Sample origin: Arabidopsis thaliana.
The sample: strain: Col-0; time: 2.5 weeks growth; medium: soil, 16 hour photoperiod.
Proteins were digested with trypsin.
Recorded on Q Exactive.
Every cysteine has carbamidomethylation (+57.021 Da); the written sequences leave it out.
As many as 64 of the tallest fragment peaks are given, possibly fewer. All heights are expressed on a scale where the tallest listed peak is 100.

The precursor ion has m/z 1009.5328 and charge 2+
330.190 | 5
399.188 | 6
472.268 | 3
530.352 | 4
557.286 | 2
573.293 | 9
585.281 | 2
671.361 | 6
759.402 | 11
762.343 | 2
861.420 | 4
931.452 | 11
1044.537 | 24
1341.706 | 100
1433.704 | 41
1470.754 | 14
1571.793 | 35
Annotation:
759.402: y7
931.452: y9
1044.537: y10
1341.706: y13
671.361: y13 2+
1470.754: y14
1571.793: y15
Top hit: FLSVTEPSLLGDGGDLEIR [90%]
Formula: C89H144N22O31
Monoisotopic mass: 2017.0368 Da
Neutral mass: 2017.051 Da
Order not shown by the fragments: F1-V4, P7-L9, G11-D12, G13-R19